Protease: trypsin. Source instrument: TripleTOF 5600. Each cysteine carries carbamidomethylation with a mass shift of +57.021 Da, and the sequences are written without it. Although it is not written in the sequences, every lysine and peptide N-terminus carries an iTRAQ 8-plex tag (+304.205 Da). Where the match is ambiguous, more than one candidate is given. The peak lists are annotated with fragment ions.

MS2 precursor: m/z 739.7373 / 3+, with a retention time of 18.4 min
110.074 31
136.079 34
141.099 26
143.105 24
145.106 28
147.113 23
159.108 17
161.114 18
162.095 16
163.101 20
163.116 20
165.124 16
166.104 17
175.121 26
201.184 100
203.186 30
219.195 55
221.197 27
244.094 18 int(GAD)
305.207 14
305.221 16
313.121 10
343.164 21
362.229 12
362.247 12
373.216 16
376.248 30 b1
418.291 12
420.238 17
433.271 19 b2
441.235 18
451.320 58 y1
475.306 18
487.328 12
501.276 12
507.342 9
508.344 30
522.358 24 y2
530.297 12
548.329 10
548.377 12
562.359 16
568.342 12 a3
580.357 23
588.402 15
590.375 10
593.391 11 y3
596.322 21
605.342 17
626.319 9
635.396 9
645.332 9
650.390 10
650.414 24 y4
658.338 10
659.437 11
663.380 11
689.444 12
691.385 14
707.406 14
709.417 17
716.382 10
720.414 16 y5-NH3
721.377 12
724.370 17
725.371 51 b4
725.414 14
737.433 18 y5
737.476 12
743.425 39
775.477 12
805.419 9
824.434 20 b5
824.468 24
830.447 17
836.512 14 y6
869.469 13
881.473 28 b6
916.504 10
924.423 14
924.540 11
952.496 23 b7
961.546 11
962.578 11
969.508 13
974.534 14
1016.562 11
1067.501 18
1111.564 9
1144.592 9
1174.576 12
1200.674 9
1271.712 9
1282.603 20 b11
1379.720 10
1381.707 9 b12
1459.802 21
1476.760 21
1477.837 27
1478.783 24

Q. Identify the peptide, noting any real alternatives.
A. AGYEVGADASGVVSGAAK
Assignment confidence: 0.99

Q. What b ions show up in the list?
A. b1, b2, b4, b5, b6, b7, b11 and b12.

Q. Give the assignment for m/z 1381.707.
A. m/z: 1381.707 | Ion: b12 | Description: the first 12 residues (AGYEVGADASGV), charge 1+

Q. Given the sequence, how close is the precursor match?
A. The expected m/z is 739.7372, making the error +0.1 ppm.

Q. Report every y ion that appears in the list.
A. y1, y2, y3, y4, y5 and y6.